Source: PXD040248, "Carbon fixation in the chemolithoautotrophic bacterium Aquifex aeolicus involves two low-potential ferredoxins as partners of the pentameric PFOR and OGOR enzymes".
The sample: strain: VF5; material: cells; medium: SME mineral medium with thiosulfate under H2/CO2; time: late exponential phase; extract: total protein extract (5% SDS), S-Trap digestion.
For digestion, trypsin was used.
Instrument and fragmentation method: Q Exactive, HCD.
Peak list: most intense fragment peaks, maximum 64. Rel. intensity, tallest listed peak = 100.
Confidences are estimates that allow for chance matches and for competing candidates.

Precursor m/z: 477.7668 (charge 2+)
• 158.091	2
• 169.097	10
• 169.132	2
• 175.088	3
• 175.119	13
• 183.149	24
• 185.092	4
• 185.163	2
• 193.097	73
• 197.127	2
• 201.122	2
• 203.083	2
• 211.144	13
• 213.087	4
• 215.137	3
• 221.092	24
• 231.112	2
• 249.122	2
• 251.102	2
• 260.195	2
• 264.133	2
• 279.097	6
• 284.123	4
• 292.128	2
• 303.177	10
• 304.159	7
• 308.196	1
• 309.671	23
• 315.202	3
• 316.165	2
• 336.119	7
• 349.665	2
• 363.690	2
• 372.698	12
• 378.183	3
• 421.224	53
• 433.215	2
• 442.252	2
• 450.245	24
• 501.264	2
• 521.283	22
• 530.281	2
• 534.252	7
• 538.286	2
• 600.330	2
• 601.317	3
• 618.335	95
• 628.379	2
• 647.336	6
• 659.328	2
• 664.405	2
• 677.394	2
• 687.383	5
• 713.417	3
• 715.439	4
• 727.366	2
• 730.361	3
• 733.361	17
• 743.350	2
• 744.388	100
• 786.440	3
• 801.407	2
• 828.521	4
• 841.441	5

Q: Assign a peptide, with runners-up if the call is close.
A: LPPLTEER
Chance of being right: 99%
Alternatives: none close

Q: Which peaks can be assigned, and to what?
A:
- 158.091: y1-NH3
- 175.119: y1
- 183.149: a2
- 211.144: b2
- 304.159: y2
- 308.196: b3
- 363.690: y6-H2O²⁺
- 372.698: y6²⁺
- 421.224: y7²⁺
- 534.252: y4
- 538.286: internal PPLTE
- 647.336: y5
- 727.366: y6-NH3
- 744.388: y6
- 841.441: y7

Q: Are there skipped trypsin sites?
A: The peptide contains none.

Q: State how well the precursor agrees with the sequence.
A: +0.9 ppm, based on a calculated m/z of 477.7664.